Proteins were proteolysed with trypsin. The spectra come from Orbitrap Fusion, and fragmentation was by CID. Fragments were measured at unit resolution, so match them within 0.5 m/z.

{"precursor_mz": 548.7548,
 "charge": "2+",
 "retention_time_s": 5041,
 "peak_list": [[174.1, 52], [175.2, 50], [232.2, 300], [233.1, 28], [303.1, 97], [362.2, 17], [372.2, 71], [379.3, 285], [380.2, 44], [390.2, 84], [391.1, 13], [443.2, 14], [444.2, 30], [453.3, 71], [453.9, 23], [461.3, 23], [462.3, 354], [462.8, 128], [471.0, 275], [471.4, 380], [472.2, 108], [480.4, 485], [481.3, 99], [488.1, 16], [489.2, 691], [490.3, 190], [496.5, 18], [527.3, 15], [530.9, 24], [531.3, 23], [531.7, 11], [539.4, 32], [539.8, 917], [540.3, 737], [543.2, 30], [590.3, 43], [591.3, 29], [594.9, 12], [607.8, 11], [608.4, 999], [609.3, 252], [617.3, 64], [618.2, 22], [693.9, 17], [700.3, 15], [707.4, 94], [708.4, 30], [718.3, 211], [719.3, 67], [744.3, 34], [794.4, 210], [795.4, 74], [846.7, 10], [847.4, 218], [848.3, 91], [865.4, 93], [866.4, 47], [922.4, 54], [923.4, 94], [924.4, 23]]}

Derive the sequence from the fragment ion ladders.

The precursor has m/z 548.7548 and charge 2+, which gives a neutral mass of 1095.495 Da.

y series from the C-terminal end, starting value H2O + H+ (19.018):
y2 232.2: +213.2 = a gap, perhaps G + R, or N + V
y3 379.3: +147.1 = F
y4 480.4: +101.1 = T
y5 608.4: +128.0 = K/Q
y6 707.4: +99.0 = V
y7 794.4: +87.0 = S
y8 923.4: +129.0 = E
Remaining mass between the last y ion and MH+: 173.1 = unidentified residues

b series, N-terminal residue first, counted from a proton (1.007):
b? 174.1: +173.1 = unidentified residues
b? 303.1: +129.0 = E
b? 390.2: +87.1 = S
b? 489.2: +99.0 = V
b? 617.3: +128.1 = K/Q
b? 718.3: +101.0 = T
b? 865.4: +147.1 = F
b? 922.4: +57.0 = G
Subtract the last b ion from the whole peptide (MH+, less water): 156.1 = R

Sequence with mass gaps: (173.1 Da)ESV(K/Q)TFGR.

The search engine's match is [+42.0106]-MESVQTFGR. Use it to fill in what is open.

173.1: [+42.0106]-M, 173.051 by calculation
The whole peptide comes to 1095.502 Da, against 1095.495 measured.

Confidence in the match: very high
Interpreted peaks:
174.1,b1
232.2,y2
303.1,b2
372.2,b3-H2O
379.3,y3
380.2,y3 M+1
390.2,b3
391.1,b3 M+1
461.3,a4
462.3,y8(2+)
480.4,y4
481.3,y4 M+1
489.2,b4
490.3,b4 M+1
539.8,precursor-H2O(2+)
590.3,y5-H2O
608.4,y5
609.3,y5 M+1
617.3,b5
618.2,b5 M+1
700.3,b6-H2O
707.4,y6
708.4,y6 M+1
718.3,b6
719.3,b6 M+1
794.4,y7
795.4,y7 M+1
847.4,b7-H2O
865.4,b7
866.4,b7 M+1
922.4,b8
923.4,y8
924.4,y8 M+1